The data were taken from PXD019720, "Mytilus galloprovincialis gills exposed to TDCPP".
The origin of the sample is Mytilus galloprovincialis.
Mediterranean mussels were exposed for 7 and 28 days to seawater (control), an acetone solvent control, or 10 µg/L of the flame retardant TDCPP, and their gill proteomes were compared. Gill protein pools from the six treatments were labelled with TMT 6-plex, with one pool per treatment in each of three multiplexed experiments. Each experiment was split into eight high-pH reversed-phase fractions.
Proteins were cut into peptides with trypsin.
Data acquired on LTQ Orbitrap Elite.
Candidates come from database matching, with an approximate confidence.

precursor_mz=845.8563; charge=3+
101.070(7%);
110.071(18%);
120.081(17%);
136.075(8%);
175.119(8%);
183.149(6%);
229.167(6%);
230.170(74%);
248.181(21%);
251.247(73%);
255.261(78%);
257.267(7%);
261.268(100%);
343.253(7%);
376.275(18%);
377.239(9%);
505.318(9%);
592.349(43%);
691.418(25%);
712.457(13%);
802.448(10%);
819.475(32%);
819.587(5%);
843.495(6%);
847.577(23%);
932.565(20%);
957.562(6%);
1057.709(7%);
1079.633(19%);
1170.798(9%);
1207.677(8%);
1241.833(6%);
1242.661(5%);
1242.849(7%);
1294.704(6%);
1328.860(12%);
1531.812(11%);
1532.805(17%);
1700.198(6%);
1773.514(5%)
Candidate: (tmt)-FLK(tmt)PILASQFLQVSEK(tmt), almost certain
Modifications: a TMT 6/10/11-plex tag on the N-terminus, a TMT 6/10/11-plex tag on K3 and a TMT 6/10/11-plex tag on K16; Calculated monoisotopic mass: 2534.5445 Da; Share of listed intensity explained: 47%; Bonds covered: 13 of 15; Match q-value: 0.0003; Precursor neutral mass: 2534.547 Da; Order not fixed by the main ion series: L2-K3, P4-I5
Labelled peaks: 101.070 (imm. Q) | 120.081 (imm. F) | 230.170 (intact tag) | 376.275 (y1) | 377.239 (b1) | 505.318 (y2) | 592.349 (y3) | 691.418 (y4) | 802.448 (y5-NH3) | 819.475 (y5) | 819.587 (a3) | 847.577 (b3) | 932.565 (y6) | 1057.709 (b5) | 1079.633 (y7) | 1170.798 (b6) | 1207.677 (y8) | 1241.833 (b7) | 1294.704 (y9) | 1328.860 (b8)